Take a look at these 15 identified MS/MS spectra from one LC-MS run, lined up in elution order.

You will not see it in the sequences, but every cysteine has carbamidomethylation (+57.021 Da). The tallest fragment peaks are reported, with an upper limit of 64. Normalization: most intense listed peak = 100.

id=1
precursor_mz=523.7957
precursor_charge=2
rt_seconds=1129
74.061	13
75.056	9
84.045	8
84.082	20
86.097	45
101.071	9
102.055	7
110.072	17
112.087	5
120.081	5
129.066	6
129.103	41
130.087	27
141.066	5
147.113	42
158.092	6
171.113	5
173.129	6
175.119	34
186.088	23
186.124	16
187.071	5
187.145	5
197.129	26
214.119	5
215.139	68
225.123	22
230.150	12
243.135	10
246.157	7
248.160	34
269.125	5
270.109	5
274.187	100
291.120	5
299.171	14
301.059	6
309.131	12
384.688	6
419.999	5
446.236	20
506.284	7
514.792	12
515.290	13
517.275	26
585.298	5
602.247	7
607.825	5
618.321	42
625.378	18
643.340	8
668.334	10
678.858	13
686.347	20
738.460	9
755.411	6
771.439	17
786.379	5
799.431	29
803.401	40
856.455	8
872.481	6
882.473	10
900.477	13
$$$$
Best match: GERELTLTK (confidence 99%)
Chemical formula: C44H79N13O16 | Precursor mass error: +0.1 ppm | Neutral mass: 1045.577 Da
Peak assignments: 74.061 -> imm T, 84.045 -> imm E-H2O, 84.082 -> imm K-NH3, 86.097 -> imm L/I, 102.055 -> imm E, 112.087 -> imm R-NH3, 129.103 -> y1-H2O, 130.087 -> y1-NH3, 147.113 -> y1, 187.071 -> b2, 230.150 -> y2-H2O, 248.160 -> y2, 514.792 -> precursor-H2O²⁺, 515.290 -> precursor-H2O²⁺ M+1, 585.298 -> b5, 668.334 -> b6-H2O, 686.347 -> b6, 771.439 -> a7, 799.431 -> b7, 872.481 -> a8, 882.473 -> b8-H2O, 900.477 -> b8
Likely also present: ELGQTAGDVR (2+), giving 175.119 -> y1, 243.135 -> b2, 274.187 -> y2, 446.236 -> y4, 517.275 -> y5, 618.321 -> y6, 803.401 -> y8

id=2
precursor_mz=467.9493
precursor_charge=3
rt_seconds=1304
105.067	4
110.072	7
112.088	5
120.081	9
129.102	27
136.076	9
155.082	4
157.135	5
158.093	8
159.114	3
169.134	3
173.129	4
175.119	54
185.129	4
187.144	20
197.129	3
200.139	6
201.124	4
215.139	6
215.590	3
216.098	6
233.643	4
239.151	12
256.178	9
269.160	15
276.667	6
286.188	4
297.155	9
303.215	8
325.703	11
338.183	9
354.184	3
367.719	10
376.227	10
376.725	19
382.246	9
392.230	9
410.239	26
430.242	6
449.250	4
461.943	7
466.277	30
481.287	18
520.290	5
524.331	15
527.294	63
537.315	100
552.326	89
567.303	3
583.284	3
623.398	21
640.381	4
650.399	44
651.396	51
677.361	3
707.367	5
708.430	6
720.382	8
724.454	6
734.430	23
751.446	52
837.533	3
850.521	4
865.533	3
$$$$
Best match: VRPGAAVTIAYKR (confidence 99%)
Chemical formula: C63H108N20O16 | Precursor mass error: +0.6 ppm | Neutral mass: 1400.826 Da
Peak assignments: 112.088 -> imm R-NH3, 120.081 -> b2-NH3²⁺, 136.076 -> imm Y, 155.082 -> internal PG, 157.135 -> internal IA-CO, 158.093 -> y1-NH3, 173.129 -> internal VT-CO, 175.119 -> y1, 185.129 -> internal IA, 187.144 -> internal TI-CO, 197.129 -> internal TI-H2O, 201.124 -> internal VT, 215.139 -> internal TI, 233.643 -> y3²⁺, 239.151 -> b2-NH3, 256.178 -> b2, 269.160 -> y4²⁺, 276.667 -> b6²⁺, 286.188 -> y2-NH3, 297.155 -> internal PGAA, 303.215 -> y2, 325.703 -> y5²⁺, 367.719 -> b8-H2O²⁺, 376.227 -> y6²⁺, 376.725 -> b8²⁺, 449.250 -> y3-NH3, 461.943 -> precursor-H2O³⁺, 466.277 -> y3, 481.287 -> b5, 520.290 -> y4-NH3, 524.331 -> a6, 537.315 -> y4, 552.326 -> b6, 623.398 -> a7, 650.399 -> y5, 651.396 -> b7, 734.430 -> b8-H2O, 751.446 -> y6, 837.533 -> a9, 850.521 -> y7, 865.533 -> b9

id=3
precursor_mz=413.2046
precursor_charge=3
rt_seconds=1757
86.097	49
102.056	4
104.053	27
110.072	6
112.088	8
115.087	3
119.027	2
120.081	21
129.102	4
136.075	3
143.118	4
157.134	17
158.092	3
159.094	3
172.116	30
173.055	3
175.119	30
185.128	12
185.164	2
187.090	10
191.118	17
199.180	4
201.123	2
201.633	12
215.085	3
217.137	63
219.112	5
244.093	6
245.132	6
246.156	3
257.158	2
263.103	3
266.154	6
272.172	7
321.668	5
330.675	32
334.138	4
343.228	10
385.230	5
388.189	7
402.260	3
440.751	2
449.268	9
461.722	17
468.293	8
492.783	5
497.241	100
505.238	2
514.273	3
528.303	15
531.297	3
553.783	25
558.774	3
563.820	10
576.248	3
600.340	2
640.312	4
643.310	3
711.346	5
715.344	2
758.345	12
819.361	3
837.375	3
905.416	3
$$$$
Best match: MIAFDEEARR (confidence 99%)
Chemical formula: C52H84N16O17S | Precursor mass error: -0.1 ppm | Neutral mass: 1236.592 Da
Peak assignments: 86.097 -> imm L/I, 102.056 -> imm E, 104.053 -> imm M, 112.088 -> imm R-NH3, 120.081 -> imm F, 157.134 -> internal IA-CO, 158.092 -> y1-NH3, 175.119 -> y1, 185.128 -> internal IA, 191.118 -> internal AF-CO, 201.633 -> y3²⁺, 217.137 -> a2, 219.112 -> internal AF, 245.132 -> b2, 263.103 -> internal FD, 266.154 -> y4²⁺, 321.668 -> y5-H2O²⁺, 330.675 -> y5²⁺, 334.138 -> internal AFD, 385.230 -> y3-NH3, 388.189 -> y6²⁺, 402.260 -> y3, 461.722 -> y7²⁺, 497.241 -> y8²⁺, 514.273 -> y4-NH3, 531.297 -> y4, 553.783 -> y9²⁺, 758.345 -> y6-NH3, 905.416 -> y7-NH3

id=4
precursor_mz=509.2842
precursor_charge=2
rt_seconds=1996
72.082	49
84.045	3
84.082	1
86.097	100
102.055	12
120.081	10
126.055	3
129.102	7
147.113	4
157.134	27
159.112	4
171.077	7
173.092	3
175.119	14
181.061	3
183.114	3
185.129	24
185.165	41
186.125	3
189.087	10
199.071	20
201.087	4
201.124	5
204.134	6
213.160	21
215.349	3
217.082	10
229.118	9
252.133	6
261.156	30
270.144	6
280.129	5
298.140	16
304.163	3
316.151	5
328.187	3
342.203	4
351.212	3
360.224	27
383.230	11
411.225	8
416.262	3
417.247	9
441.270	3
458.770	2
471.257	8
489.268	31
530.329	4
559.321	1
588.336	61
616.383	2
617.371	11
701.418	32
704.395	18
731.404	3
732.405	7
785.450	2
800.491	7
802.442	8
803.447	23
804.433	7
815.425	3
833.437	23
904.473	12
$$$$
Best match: LAESSILER (confidence 99%)
Chemical formula: C43H76N12O16 | Precursor mass error: +3.6 ppm | Neutral mass: 1016.554 Da
Peak assignments: 84.045 -> imm E-H2O, 86.097 -> imm L/I, 102.055 -> imm E, 157.134 -> a2, 175.119 -> y1, 185.129 -> b2, 304.163 -> y2, 417.247 -> y3, 530.329 -> y4, 704.395 -> y6, 815.425 -> y7-H2O, 833.437 -> y7, 904.473 -> y8
Likely also present: ESVIVEVGGK (2+), giving 147.113 -> y1, 204.134 -> y2, 217.082 -> b2, 261.156 -> y3, 316.151 -> b3, 360.224 -> y4, 489.268 -> y5, 588.336 -> y6, 701.418 -> y7, 800.491 -> y8

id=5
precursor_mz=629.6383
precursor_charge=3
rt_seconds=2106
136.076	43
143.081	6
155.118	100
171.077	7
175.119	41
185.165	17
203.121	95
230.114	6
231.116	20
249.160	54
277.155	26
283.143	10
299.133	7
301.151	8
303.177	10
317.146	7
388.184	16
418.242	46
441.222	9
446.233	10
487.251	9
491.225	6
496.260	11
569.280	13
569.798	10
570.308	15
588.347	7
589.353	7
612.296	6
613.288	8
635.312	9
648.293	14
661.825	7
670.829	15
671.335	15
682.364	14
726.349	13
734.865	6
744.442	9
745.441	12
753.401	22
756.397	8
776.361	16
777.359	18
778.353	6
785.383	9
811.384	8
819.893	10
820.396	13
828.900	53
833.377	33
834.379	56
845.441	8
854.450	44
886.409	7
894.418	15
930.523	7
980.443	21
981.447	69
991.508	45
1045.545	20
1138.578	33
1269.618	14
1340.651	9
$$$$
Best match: VMSTQAMFHTALQHER (confidence 99%)
Chemical formula: C80H127N25O24S2 | Precursor mass error: +0.2 ppm | Neutral mass: 1885.893 Da
Peak assignments: 175.119 -> y1, 203.121 -> a2, 230.114 -> internal TQ, 231.116 -> b2, 283.143 -> internal TQA-H2O, 299.133 -> internal STQ-H2O, 301.151 -> internal TQA, 317.146 -> internal STQ, 388.184 -> internal STQA, 441.222 -> y3, 487.251 -> y8-H2O²⁺, 496.260 -> y8²⁺, 569.280 -> y4, 635.312 -> y10²⁺, 661.825 -> y11-H2O²⁺, 670.829 -> y11²⁺, 671.335 -> y11²⁺ M+1, 682.364 -> y5, 726.349 -> y12-NH3²⁺, 734.865 -> y12²⁺, 753.401 -> y6, 785.383 -> y13²⁺, 819.893 -> y14-H2O²⁺, 820.396 -> y14-H2O²⁺ M+1, 828.900 -> y14²⁺, 854.450 -> y7, 894.418 -> y15²⁺, 991.508 -> y8, 1138.578 -> y9, 1269.618 -> y10, 1340.651 -> y11

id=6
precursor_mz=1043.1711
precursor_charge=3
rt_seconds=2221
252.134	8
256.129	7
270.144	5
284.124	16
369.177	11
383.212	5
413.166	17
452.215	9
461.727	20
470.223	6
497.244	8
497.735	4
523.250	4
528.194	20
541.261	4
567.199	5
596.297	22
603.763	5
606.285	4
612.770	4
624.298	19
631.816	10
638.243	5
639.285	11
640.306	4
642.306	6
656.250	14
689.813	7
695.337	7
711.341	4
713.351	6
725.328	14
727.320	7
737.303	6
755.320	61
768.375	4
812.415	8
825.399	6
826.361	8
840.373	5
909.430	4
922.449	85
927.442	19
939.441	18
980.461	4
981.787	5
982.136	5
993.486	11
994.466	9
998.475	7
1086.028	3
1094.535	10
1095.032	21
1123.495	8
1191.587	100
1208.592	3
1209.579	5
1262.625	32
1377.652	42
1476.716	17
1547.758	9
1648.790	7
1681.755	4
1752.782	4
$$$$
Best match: IAPGEEDGAVPAAETATAVDAPTAPGGAQEHAR (confidence 99%)
Chemical formula: C131H207N39O50 | Precursor mass error: +1.9 ppm | Neutral mass: 3126.491 Da
Peak assignments: 252.134 -> internal APT-H2O, 270.144 -> internal APT, 284.124 -> internal PGE, 369.177 -> internal PAAE, 383.212 -> y3, 413.166 -> internal PGEE, 461.727 -> y9²⁺, 470.223 -> internal PAAET, 497.244 -> y10²⁺, 528.194 -> internal PGEED, 541.261 -> internal PAAETA, 596.297 -> y12²⁺, 631.816 -> y13²⁺, 768.375 -> y7, 825.399 -> y8, 840.373 -> b9, 922.449 -> y9, 939.441 -> b10, 993.486 -> y10, 1086.028 -> y23-H2O²⁺, 1094.535 -> y11, 1095.032 -> y23²⁺, 1191.587 -> y12, 1208.592 -> y26²⁺, 1262.625 -> y13, 1377.652 -> y14, 1476.716 -> y15, 1547.758 -> y16, 1648.790 -> y17

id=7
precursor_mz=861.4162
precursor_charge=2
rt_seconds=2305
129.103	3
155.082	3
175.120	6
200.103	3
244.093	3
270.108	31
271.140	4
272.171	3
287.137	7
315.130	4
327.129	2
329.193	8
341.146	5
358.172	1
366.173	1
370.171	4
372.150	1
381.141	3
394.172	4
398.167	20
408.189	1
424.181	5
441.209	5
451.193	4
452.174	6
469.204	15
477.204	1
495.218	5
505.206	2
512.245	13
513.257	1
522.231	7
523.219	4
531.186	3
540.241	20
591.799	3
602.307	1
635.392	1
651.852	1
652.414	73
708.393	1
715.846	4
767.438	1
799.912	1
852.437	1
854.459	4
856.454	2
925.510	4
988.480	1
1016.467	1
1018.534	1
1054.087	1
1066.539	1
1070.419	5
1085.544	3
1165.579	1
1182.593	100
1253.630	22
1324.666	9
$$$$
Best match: PGDQAAPCASDPLIGPR (confidence 99%)
Chemical formula: C72H116N22O25S | Precursor mass error: -1.4 ppm | Neutral mass: 1720.818 Da
Peak assignments: 155.082 -> b2, 175.120 -> y1, 200.103 -> internal QA, 244.093 -> internal DQ, 270.108 -> b3, 271.140 -> internal QAA, 272.171 -> y2, 315.130 -> internal DQA, 329.193 -> y3, 370.171 -> a4, 372.150 -> internal GDQA, 381.141 -> b4-NH3, 398.167 -> b4, 441.209 -> a5, 451.193 -> b5-H2O, 452.174 -> b5-NH3, 469.204 -> b5, 512.245 -> a6, 522.231 -> b6-H2O, 523.219 -> b6-NH3, 531.186 -> internal PCASD, 540.241 -> b6, 591.799 -> y11²⁺, 635.392 -> y6-NH3, 652.414 -> y6, 767.438 -> y7, 925.510 -> y9, 1070.419 -> b11, 1085.544 -> y10, 1182.593 -> y11, 1253.630 -> y12, 1324.666 -> y13

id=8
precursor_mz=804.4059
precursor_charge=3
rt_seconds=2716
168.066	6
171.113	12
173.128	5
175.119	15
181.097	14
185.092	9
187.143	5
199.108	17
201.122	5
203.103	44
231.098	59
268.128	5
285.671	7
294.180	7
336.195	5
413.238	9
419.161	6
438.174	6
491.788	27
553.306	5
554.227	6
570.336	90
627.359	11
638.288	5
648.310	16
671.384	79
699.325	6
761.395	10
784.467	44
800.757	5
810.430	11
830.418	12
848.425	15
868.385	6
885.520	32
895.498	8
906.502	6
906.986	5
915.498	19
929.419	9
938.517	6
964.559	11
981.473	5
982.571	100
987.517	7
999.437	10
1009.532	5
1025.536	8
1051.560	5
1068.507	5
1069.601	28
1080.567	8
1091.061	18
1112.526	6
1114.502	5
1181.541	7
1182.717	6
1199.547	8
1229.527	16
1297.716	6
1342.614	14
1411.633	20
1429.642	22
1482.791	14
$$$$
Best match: TEMGYPLHGQDLSPTITPVQAR (confidence 99%)
Chemical formula: C105H167N29O34S | Precursor mass error: +0.3 ppm | Neutral mass: 2410.196 Da
Peak assignments: 171.113 -> internal PT-CO, 173.128 -> internal LS-CO, 175.119 -> y1, 181.097 -> internal PT-H2O, 185.092 -> internal SP, 199.108 -> internal PT, 201.122 -> internal LS, 203.103 -> a2, 231.098 -> b2, 285.671 -> y5²⁺, 336.195 -> y6²⁺, 413.238 -> internal PTIT, 419.161 -> b4, 438.174 -> internal HGQD, 491.788 -> y9²⁺, 553.306 -> y5-NH3, 570.336 -> y5, 648.310 -> internal PLHGQD, 671.384 -> y6, 784.467 -> y7, 810.430 -> y15²⁺, 885.520 -> y8, 906.986 -> y17-NH3²⁺, 915.498 -> y17²⁺, 929.419 -> b8, 964.559 -> y9-H2O, 982.571 -> y9, 1025.536 -> y19²⁺, 1069.601 -> y10, 1091.061 -> y20²⁺, 1114.502 -> b10, 1229.527 -> b11, 1297.716 -> y12, 1342.614 -> b12, 1411.633 -> b13-H2O, 1429.642 -> b13, 1482.791 -> y14

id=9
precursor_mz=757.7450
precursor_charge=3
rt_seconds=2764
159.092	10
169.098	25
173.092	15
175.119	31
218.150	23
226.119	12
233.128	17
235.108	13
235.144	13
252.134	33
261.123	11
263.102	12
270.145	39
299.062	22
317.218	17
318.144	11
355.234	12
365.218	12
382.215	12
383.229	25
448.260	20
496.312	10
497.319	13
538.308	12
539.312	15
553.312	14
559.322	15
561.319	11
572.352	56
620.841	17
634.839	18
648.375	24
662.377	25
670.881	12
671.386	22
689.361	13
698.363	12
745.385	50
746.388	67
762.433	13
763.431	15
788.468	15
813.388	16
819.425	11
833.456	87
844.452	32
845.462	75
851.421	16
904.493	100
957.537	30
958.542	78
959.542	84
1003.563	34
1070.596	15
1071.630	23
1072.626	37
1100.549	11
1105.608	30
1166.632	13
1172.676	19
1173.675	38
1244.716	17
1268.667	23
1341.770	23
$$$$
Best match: KKVVDFAGPYYVAGQSIMVAK (confidence 99%)
Chemical formula: C106H167N25O28S | Precursor mass error: -0.1 ppm | Neutral mass: 2270.213 Da
Peak assignments: 218.150 -> y2, 226.119 -> internal AGP, 317.218 -> y3, 318.144 -> internal GPY, 448.260 -> y4, 553.312 -> b10²⁺, 634.839 -> b11²⁺, 648.375 -> y6, 788.468 -> b7, 833.456 -> y8, 904.493 -> y9, 1003.563 -> y10, 1105.608 -> b10, 1166.632 -> y11, 1268.667 -> b11
Likely also present: TAPATIIVGEGVVER (2+), giving 173.092 -> b2, 175.119 -> y1, 270.145 -> b3, 559.322 -> y5, 745.385 -> y7, 844.452 -> y8, 957.537 -> y9

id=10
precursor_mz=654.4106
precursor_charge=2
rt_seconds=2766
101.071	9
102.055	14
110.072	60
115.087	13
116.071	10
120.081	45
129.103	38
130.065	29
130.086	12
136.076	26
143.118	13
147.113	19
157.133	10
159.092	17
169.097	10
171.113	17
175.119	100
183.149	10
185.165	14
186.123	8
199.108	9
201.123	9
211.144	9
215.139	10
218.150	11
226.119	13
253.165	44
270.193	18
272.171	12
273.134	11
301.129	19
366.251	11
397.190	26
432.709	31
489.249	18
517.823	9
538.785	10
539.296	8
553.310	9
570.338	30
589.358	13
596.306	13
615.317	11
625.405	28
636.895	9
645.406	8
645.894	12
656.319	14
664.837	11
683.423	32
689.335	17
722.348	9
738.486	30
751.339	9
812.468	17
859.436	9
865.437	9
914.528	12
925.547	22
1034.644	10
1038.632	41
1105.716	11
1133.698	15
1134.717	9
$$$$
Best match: LRLLEIPQAVR (confidence 99%)
Chemical formula: C59H106N18O15 | Precursor mass error: -1.4 ppm | Neutral mass: 1306.807 Da
Peak assignments: 101.071 -> imm Q, 102.055 -> imm E, 175.119 -> y1, 253.165 -> b2-NH3, 270.193 -> b2, 366.251 -> b3-NH3, 517.823 -> b9²⁺, 553.310 -> y5-NH3, 570.338 -> y5, 589.358 -> y10-NH3²⁺, 625.405 -> b5, 645.406 -> precursor-H2O²⁺, 645.894 -> precursor-NH3²⁺, 683.423 -> y6, 738.486 -> b6, 812.468 -> y7, 925.547 -> y8, 1034.644 -> b9, 1038.632 -> y9, 1105.716 -> a10, 1133.698 -> b10

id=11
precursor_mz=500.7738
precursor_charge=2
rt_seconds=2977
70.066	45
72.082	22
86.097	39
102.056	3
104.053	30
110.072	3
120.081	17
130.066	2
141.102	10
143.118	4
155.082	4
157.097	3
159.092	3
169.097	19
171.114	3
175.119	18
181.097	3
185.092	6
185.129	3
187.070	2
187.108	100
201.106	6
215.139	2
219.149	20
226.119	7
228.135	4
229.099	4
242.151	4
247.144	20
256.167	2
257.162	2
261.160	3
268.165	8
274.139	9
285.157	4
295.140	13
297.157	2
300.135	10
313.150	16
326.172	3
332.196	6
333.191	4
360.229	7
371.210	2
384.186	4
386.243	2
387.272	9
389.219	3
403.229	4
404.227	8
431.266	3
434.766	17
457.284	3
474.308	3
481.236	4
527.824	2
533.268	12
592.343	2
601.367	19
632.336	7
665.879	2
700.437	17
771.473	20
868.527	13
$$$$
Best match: VFLAAPGASPA (confidence 90%)
Chemical formula: C47H73N11O13 | Precursor mass error: -5.9 ppm | Neutral mass: 999.533 Da
Peak assignments: 70.066 -> imm P, 72.082 -> imm V, 86.097 -> imm L/I, 120.081 -> imm F, 155.082 -> internal PG, 157.097 -> internal SP-CO, 169.097 -> y2-H2O, 185.092 -> internal SP, 185.129 -> internal LA, 187.108 -> y2, 219.149 -> a2, 226.119 -> internal APG, 247.144 -> b2, 256.167 -> internal LAA, 261.160 -> internal FL, 274.139 -> y3, 297.157 -> internal AAPG, 313.150 -> internal PGAS, 332.196 -> internal FLA, 360.229 -> b3, 384.186 -> y5-H2O, 431.266 -> b4
Likely also present: MPAVVDLVR (2+), giving 175.119 -> y1, 229.099 -> b2, 300.135 -> b3, 387.272 -> y3, 601.367 -> y5, 700.437 -> y6, 771.473 -> y7, 868.527 -> y8

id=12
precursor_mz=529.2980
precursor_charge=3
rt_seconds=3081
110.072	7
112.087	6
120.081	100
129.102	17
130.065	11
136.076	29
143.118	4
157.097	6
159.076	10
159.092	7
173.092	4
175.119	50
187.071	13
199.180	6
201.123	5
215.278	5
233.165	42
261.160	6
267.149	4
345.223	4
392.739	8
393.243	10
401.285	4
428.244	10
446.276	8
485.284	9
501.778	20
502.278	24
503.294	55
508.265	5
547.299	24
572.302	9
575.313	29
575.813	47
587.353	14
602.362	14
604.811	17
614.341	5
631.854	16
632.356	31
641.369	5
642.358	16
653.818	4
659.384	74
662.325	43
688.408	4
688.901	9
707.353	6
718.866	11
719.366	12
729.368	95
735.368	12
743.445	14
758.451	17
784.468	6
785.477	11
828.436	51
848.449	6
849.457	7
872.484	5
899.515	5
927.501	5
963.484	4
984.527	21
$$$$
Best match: RLSWADVVGVGTAVR (confidence 99%)
Chemical formula: C70H116N22O20 | Precursor mass error: -0.9 ppm | Neutral mass: 1584.872 Da
Peak assignments: 112.087 -> imm R-NH3, 159.092 -> imm W, 175.119 -> y1, 345.223 -> y3, 446.276 -> y4, 485.284 -> y5-H2O, 503.294 -> y5, 602.362 -> y6, 614.341 -> b5, 641.369 -> y7-H2O, 642.358 -> y7-NH3, 659.384 -> y7, 729.368 -> b6, 758.451 -> y8, 828.436 -> b7, 899.515 -> a8, 927.501 -> b8, 984.527 -> b9

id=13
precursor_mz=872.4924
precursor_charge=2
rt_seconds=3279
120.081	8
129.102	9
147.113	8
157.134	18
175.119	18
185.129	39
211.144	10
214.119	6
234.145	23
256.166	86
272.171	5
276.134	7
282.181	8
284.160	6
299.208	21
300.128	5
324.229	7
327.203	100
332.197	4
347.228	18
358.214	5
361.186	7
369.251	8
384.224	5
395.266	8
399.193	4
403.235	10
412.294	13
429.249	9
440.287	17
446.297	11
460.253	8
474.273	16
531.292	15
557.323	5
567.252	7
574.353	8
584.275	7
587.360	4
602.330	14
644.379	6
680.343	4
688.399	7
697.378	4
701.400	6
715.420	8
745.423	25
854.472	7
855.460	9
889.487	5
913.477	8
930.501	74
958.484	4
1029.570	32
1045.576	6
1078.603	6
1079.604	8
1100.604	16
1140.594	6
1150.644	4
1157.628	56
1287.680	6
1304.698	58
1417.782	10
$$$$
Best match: ALAAIFGAVGQGNQVLSK (confidence 99%)
Chemical formula: C78H130N22O23 | Precursor mass error: +1.3 ppm | Neutral mass: 1742.970 Da
Peak assignments: 120.081 -> imm F, 129.102 -> y1-H2O, 147.113 -> y1, 157.134 -> a2, 185.129 -> b2, 234.145 -> y2, 256.166 -> b3, 276.134 -> internal FGA, 299.208 -> a4, 327.203 -> b4, 332.197 -> internal AIF, 347.228 -> y3, 369.251 -> internal LAAI, 403.235 -> internal AAIF, 412.294 -> a5, 440.287 -> b5, 446.297 -> y4, 574.353 -> y5, 587.360 -> b6, 644.379 -> b7, 688.399 -> y6, 715.420 -> b8, 745.423 -> y7, 913.477 -> y9-NH3, 930.501 -> y9, 1029.570 -> y10, 1100.604 -> y11, 1140.594 -> y12-NH3, 1157.628 -> y12, 1287.680 -> y13-NH3, 1304.698 -> y13, 1417.782 -> y14

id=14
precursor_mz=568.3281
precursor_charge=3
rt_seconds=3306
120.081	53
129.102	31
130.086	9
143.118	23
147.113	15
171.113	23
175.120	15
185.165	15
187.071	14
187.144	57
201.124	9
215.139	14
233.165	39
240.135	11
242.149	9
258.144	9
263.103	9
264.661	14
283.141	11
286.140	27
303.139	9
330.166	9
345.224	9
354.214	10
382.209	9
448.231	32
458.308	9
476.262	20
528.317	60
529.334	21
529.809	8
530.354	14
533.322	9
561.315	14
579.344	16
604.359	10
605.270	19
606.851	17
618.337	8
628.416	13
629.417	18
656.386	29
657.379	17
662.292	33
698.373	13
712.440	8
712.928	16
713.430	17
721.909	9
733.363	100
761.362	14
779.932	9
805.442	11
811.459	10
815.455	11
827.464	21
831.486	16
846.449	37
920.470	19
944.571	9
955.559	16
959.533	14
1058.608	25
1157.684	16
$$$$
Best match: LFDAVVNLNLKGPFR (confidence 99%)
Chemical formula: C80H127N21O20 | Precursor mass error: +3.4 ppm | Neutral mass: 1701.962 Da
Peak assignments: 120.081 -> imm F, 175.120 -> y1, 233.165 -> a2, 476.262 -> y4, 529.809 -> y9²⁺, 579.344 -> y10²⁺, 604.359 -> y5, 721.909 -> y13²⁺, 831.486 -> y7, 944.571 -> y8, 1058.608 -> y9, 1157.684 -> y10
Likely also present: VAAVTGLDSSAVVALAVR (3+), giving 171.113 -> b2, 242.149 -> b3, 345.224 -> y3, 458.308 -> y4, 628.416 -> y6

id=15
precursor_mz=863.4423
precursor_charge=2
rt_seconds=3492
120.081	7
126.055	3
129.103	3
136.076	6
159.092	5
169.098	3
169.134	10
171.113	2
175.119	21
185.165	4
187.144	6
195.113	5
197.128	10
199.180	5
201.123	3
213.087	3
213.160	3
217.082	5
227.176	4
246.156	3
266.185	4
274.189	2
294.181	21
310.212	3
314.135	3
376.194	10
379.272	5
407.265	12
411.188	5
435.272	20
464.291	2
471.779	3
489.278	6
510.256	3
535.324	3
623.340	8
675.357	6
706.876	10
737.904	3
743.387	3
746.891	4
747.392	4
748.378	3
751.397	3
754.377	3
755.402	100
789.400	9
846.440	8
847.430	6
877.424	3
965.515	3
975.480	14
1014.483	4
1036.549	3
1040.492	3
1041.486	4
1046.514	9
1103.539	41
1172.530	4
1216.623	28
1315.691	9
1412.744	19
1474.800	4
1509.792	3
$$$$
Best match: TDPPVLGAWNWISNR (confidence 99%)
Chemical formula: C79H116N22O22 | Precursor mass error: +3.8 ppm | Neutral mass: 1724.870 Da
Peak assignments: 159.092 -> imm W, 169.134 -> internal PV-CO, 171.113 -> internal LG, 175.119 -> y1, 185.165 -> internal VL-CO, 195.113 -> internal PP, 197.128 -> internal PV, 201.123 -> internal IS, 213.087 -> internal DP, 213.160 -> internal VL, 217.082 -> b2, 294.181 -> internal PPV, 310.212 -> internal PVL, 314.135 -> b3, 376.194 -> y3, 407.265 -> internal PPVL, 411.188 -> b4, 489.278 -> y4, 510.256 -> b5, 535.324 -> internal PPVLGA, 623.340 -> b6, 675.357 -> y5, 706.876 -> y12²⁺, 746.891 -> y13-NH3²⁺, 747.392 -> y13-NH3²⁺ M+1, 751.397 -> b8, 755.402 -> y13²⁺, 789.400 -> y6, 975.480 -> y7, 1046.514 -> y8, 1103.539 -> y9, 1216.623 -> y10, 1315.691 -> y11, 1412.744 -> y12, 1509.792 -> y13

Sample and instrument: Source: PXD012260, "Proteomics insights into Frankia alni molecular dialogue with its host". The analysed material came from Frankia alni ACN14a. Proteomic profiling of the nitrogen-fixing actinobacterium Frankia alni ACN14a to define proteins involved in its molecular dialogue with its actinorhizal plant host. The sample: strain: ACN14a. Protease for the digest: trypsin. The measurements were made on Q Exactive.